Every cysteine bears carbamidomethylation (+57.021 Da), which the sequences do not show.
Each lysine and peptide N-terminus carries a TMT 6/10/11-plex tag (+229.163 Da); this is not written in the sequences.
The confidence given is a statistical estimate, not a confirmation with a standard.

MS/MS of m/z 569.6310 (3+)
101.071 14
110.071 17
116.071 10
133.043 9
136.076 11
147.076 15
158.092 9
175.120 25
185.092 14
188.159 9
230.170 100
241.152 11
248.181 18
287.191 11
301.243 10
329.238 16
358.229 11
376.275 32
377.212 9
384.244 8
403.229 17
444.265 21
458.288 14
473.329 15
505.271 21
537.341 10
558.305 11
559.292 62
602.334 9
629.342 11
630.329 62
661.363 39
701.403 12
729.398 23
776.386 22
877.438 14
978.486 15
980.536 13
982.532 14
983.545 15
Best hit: VN(+0.98)DAVTTDGVQTTR
How sure: 99%
Elemental formula: C67[13C]4H120N19[15N]O28; Theoretical neutral mass: 1705.8685 Da; Precursor mass error: +1.5 ppm; Explained intensity: 62%; Bond coverage: 11 of 13; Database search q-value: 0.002; Neutral mass: 1705.871 Da; Order not fixed by the main ion series: G9-V10
Matched peaks: 230.170 intact tag, 630.329 b4, 559.292 b3, 661.363 y6, 175.120 y1, 729.398 b5, 776.386 y7, 505.271 y4, 444.265 b2, 329.238 b1, 978.486 y9, 877.438 y8, 101.071 immonium Q, 701.403 a5, 301.243 a1, 377.212 y3, 602.334 a4, 158.092 y1-NH3

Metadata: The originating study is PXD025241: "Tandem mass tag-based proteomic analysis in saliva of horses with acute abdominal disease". The material is from Equus caballus. Experimental condition: material: saliva; mixed conditions: acute abdominal disease and healthy horses with pooled internal standard. Digestion enzyme: trypsin. Mass spectrometer: Q Exactive Plus.